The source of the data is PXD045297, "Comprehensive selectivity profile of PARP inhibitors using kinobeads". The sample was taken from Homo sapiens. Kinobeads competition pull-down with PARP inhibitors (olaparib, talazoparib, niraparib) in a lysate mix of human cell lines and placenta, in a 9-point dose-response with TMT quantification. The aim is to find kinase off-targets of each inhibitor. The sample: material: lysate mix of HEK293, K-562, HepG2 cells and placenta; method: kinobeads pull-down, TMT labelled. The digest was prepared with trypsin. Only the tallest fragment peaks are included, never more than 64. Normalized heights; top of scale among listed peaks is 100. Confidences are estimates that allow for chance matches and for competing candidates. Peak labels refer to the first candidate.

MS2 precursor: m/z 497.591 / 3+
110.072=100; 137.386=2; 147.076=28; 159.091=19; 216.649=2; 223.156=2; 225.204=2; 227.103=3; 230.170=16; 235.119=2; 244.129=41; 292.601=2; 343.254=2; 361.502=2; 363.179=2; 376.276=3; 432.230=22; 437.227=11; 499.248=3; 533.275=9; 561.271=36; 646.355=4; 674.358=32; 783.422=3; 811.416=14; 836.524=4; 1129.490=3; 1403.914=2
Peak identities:
147.08: y_1 +Q
244.13: y_2 +P
432.23: b_2 +(tmt)-SD
561.27: b_3 +E
674.36: b_4 +I
811.42: b_5 +H
499.25: b_6²⁺ +W
227.10: y_2-NH3
363.18: y_3-H2O
533.28: a_3
783.42: a_5
235.12: internal HP
437.23: internal IHW
110.07: Imm-H
159.09: Imm-W
230.17: tag ion
Best match: (tmt)-SDEIHWLHPQ
How sure: confident, 99%
Mods: a TMT 6/10/11-plex tag on the N-terminus
Chemical formula: C65[13C]4H100N17[15N]O19
Calculated mass: 1489.7517 Da
Matched intensity: 92%
Bond coverage: 7 of 9
Taxon: Homo sapiens
Cleavage: one end was not made by the enzyme
Residues whose order the peaks leave open: S1-D2, L7-H8